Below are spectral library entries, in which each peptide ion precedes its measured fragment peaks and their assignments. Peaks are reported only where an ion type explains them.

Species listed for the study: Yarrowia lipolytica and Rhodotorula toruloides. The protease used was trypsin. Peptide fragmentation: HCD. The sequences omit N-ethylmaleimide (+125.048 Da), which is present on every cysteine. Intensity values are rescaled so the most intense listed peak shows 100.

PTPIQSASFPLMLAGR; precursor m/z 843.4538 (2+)
(171.11; 8) = a_2
(181.10; 4) = b_2-H2O
(183.15; 20) = int PI-CO
(199.11; 9) = b_2
(211.14; 14) = int PI
(232.14; 4) = y_2
(278.15; 8) = b_3-H2O
(303.18; 5) = y_3
(339.20; 22) = int PIQ
(381.25; 4) = a_4
(409.24; 10) = b_4
(416.26; 4) = y_4
(426.23; 5) = int PIQS
(497.27; 7) = int PIQSA
(537.30; 6) = b_5
(547.30; 4) = y_5
(584.30; 3) = int PIQSAS
(630.33; 8) = y_12-H2O^2+
(639.34; 8) = y_12^2+
(695.36; 5) = b_7
(735.40; 8) = y_14-H2O^2+
(735.89; 6) = y_14-NH3^2+
(744.40; 100) = y_14^2+
(757.44; 47) = y_7
(794.93; 16) = y_15^2+
(834.45; 12) = p-H2O^2+
(904.51; 22) = y_8
(991.54; 47) = y_9
(1062.57; 31) = y_10
(1149.61; 67) = y_11
(1259.66; 3) = y_12-H2O
(1260.64; 8) = y_12-NH3
(1277.67; 61) = y_12
(1390.75; 7) = y_13
(1487.80; 24) = y_14
ID confidence: 99%

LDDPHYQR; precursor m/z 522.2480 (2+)
(110.07; 18) = Imm-H
(136.07; 4) = Imm-Y
(175.12; 9) = y_1
(229.12; 6) = b_2
(235.12; 5) = int PH
(302.15; 24) = y_4^2+
(303.18; 4) = y_2
(344.14; 8) = b_3
(350.68; 100) = y_5^2+
(408.19; 18) = y_6^2+
(465.71; 19) = y_7^2+
(466.24; 20) = y_3
(513.24; 8) = p-H2O^2+
(603.30; 9) = y_4
(700.35; 43) = y_5
(930.40; 9) = y_7
ID confidence: 99%

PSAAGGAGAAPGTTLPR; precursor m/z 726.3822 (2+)
(157.10; 7) = a_2
(167.08; 10) = b_2-H2O
(185.09; 12) = b_2
(238.12; 23) = b_3-H2O
(256.13; 31) = b_3
(272.17; 12) = y_2
(299.17; 9) = a_4
(327.17; 26) = b_4
(366.18; 9) = b_5-H2O
(384.19; 6) = b_5
(385.26; 4) = y_3
(423.20; 8) = b_6-H2O
(441.21; 7) = b_6
(484.25; 8) = a_7
(494.24; 10) = b_7-H2O
(512.25; 17) = b_7
(551.26; 5) = b_8-H2O
(569.27; 5) = b_8
(612.31; 5) = a_9
(622.29; 8) = b_9-H2O
(640.30; 14) = b_9
(644.37; 4) = y_6
(683.35; 4) = a_10
(693.33; 9) = b_10-H2O
(711.34; 23) = b_10
(717.38; 20) = p-H2O^2+
(741.42; 100) = y_7
(812.46; 49) = y_8
(883.50; 22) = y_9
(940.52; 89) = y_10
(1011.56; 30) = y_11
(1068.58; 43) = y_12
(1125.60; 91) = y_13
(1180.59; 4) = b_15
(1196.63; 41) = y_14
(1267.67; 18) = y_15
(1354.70; 14) = y_16
ID confidence: 99%

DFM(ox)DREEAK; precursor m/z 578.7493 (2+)
(120.08; 3) = Imm-F
(129.10; 15) = y_1-H2O
(130.08; 9) = y_1-NH3
(147.11; 14) = y_1
(200.14; 3) = y_2-H2O
(218.15; 23) = y_2
(235.11; 17) = a_2
(263.10; 4) = b_2
(415.70; 3) = y_7-CH4SO^2+
(447.70; 3) = y_7^2+
(489.24; 12) = y_8-CH4SO^2+
(521.24; 19) = y_8^2+
(546.75; 100) = p-CH4SO^2+
(569.74; 5) = p-H2O^2+
(632.33; 2) = y_5
(747.36; 3) = y_6
(830.40; 5) = y_7-CH4SO
(875.35; 10) = b_7-CH4SO
(894.40; 6) = y_7
(911.35; 4) = a_7
(939.35; 27) = b_7
(946.39; 7) = b_8-CH4SO
(1010.39; 15) = b_8
ID confidence: 99%

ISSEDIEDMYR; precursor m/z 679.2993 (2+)
(136.08; 6) = Imm-Y
(173.13; 23) = a_2
(175.12; 9) = y_1
(183.11; 8) = b_2-H2O
(201.12; 33) = b_2
(217.08; 7) = int SE
(270.14; 10) = b_3-H2O
(314.09; 5) = int SED-H2O
(332.11; 14) = int SED
(338.18; 6) = y_2
(399.18; 8) = b_4-H2O
(469.23; 12) = y_3
(514.21; 8) = b_5-H2O
(532.22; 8) = b_5
(570.24; 19) = y_9-H2O^2+
(584.25; 22) = y_4
(670.30; 9) = p-H2O^2+
(713.29; 57) = y_5
(826.38; 36) = y_6
(941.40; 59) = y_7
(1070.44; 29) = y_8
(1157.47; 100) = y_9
(1226.49; 8) = y_10-H2O
(1244.51; 97) = y_10
ID confidence: 99%